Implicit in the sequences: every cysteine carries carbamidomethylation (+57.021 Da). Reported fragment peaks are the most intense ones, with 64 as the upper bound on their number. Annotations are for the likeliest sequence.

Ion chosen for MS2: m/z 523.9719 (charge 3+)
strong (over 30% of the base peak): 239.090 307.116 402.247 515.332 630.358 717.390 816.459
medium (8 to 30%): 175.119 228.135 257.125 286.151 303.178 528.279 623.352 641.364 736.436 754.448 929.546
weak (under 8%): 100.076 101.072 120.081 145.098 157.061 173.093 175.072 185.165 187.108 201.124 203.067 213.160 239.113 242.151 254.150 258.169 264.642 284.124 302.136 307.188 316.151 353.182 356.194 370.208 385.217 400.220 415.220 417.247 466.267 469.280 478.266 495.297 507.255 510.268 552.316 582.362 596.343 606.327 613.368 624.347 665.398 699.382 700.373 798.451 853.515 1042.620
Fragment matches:
- y6, 717.39
- y3, 402.25
- y7, 816.46
- y4, 515.33
- y5, 630.36
- b6, 641.36
- y1, 175.12
- b5, 528.28
- y2, 303.18
- b7, 754.45
- b6-H2O, 623.35
- int. VQ, 228.14
- int. QQ, 257.13
- b7-H2O, 736.44
- y8, 929.55
- y2-NH3, 286.15
- b3-H2O, 254.15
- int. VQQ, 356.19
- b2, 173.09
- a2, 145.10
- int. TV, 201.12
- int. SD, 203.07
- b4, 400.22
- int. LV-CO, 185.17
- imm(Q), 101.07
- int. SDI, 316.15
- b5-H2O, 510.27
- int. QQL, 370.21
- int. VQQL, 469.28
- int. LV, 213.16
- y7-H2O, 798.45
- y6-H2O, 699.38
- int. QL, 242.15
- y3-NH3, 385.22
- a6, 613.37
- int. LVSD, 415.22
- int. SD-CO, 175.07
- int. VS, 187.11
- int. VSD, 302.14
- y9, 1042.62
- y4^2+, 258.17
- int. VSD-H2O, 284.12
- b8, 853.52
Sequences that fit:
- ATVQQLLVSDIVQR, secure
Elemental formula: C68H120N20O22
Monoisotopic mass: 1568.8886 Da
Intensity explained: 79%
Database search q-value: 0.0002
Species: Plasmodium falciparum
Neutral mass: 1568.894 Da

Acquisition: The sample is from Plasmodium falciparum 3D7. The study characterizes histone post-translational modifications in Plasmodium falciparum gametocytes across development. Histones were extracted from early (day 4, stage II), middle (day 8, stage III-IV) and late (day 12, stage V) gametocytes and analysed by mass spectrometry. The sample: strain: 3D7; material: gametocytes; extract: acid-extracted histones, in-gel digest. Digested with trypsin. Analysis was carried out on Q Exactive Plus.